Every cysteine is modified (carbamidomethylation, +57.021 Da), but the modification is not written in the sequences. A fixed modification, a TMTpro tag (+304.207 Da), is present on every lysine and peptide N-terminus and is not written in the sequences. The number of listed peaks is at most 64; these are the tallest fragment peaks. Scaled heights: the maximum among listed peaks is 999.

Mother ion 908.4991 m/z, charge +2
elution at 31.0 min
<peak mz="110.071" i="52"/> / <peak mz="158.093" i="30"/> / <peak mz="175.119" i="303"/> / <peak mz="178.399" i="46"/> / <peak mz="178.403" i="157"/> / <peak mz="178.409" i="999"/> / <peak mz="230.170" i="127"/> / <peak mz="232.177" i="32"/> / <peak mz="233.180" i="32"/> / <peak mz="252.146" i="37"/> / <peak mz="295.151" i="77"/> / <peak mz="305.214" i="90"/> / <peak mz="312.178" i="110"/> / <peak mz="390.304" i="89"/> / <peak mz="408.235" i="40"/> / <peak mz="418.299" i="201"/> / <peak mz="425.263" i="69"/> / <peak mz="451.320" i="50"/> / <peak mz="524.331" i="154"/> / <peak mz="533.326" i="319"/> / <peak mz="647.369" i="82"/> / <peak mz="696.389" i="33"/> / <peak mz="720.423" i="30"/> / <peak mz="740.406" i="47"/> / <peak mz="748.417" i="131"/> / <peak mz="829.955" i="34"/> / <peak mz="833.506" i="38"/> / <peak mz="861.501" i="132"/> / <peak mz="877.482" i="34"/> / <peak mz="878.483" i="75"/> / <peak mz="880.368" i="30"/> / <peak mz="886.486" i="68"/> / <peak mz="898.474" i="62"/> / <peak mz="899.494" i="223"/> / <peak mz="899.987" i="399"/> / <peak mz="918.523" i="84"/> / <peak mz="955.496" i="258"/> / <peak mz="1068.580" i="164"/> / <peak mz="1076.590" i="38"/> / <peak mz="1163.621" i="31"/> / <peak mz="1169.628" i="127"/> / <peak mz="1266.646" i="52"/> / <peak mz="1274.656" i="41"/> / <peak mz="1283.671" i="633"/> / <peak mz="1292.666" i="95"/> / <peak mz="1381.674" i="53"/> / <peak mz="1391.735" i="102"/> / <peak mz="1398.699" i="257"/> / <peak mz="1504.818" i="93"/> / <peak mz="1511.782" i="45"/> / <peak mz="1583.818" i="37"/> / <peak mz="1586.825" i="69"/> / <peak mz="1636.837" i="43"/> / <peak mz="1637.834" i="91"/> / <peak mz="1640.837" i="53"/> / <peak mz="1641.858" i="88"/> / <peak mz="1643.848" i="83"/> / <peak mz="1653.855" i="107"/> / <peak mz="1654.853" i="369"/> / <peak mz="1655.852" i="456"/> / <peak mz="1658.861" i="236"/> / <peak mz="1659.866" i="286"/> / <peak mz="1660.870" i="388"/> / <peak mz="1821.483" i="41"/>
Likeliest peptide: LDNTLGGTSEVIHR, probability 99%
Modified residues: only the fixed ones
Elemental formula: C71[13C]7H131N21[15N]2O26
Monoisotopic mass: 1814.9811 Da
Share of listed intensity explained: 53%
Bond coverage: 12 of 13
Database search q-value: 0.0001
Source protein: Paired amphipathic helix protein Sin3a (SIN3A, Q96ST3)
Order not fixed by the main ion series: G7-T8
Peak identities:
Imm-H: 110.07
y1-NH3: 158.09
y1: 175.12
y2-NH3: 295.15
cleaved tag: 305.21
y2: 312.18
a1: 390.30
y3-NH3: 408.24
b1: 418.30
y3: 425.26
y4: 524.33
b2: 533.33
b3: 647.37
a4: 720.42
y6: 740.41
b4: 748.42
a5: 833.51
b5: 861.50
y8: 898.47
prec-H2O²⁺: 899.49
prec-NH3²⁺: 899.99
b6: 918.52
y9: 955.50
y10: 1068.58
b8: 1076.59
b9: 1163.62
y11: 1169.63
y12-NH3: 1266.65
b10-H2O: 1274.66
y12: 1283.67
b10: 1292.67
y13-NH3: 1381.67
b11: 1391.74
y13: 1398.70
b12: 1504.82

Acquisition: The specimen is from Homo sapiens. For digestion, trypsin was used. Measured on Orbitrap Fusion Lumos (HCD).